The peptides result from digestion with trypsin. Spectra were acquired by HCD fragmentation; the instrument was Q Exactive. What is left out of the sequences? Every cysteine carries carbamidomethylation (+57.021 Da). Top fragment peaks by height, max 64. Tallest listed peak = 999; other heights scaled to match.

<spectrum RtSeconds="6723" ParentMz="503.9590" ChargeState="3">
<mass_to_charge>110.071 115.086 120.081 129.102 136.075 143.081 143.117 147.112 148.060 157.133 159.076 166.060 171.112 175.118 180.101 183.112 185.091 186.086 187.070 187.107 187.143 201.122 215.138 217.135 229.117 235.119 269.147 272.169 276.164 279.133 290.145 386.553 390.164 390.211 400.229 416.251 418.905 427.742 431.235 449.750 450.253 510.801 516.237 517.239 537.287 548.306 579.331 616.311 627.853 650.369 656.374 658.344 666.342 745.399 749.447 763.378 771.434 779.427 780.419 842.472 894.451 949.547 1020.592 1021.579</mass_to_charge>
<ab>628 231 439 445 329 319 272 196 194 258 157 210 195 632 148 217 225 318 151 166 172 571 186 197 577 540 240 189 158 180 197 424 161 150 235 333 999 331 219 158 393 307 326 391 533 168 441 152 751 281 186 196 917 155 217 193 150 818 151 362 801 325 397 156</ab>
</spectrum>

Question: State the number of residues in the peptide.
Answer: The peptide has 14 residues.

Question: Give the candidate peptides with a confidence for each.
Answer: AALPHASIVLHQPR [near certain]

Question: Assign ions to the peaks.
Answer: 175.118 y1; 272.169 y2; 400.229 y3; 537.287 y4; 269.147 y4 2+; 650.369 y5; 749.447 y6; 949.547 y8; 1020.592 y9; 510.801 y9 2+; 579.331 y10 2+; 627.853 y11 2+; 418.905 y11 3+; 143.081 b2; 115.086 a2; 110.071 imm(H)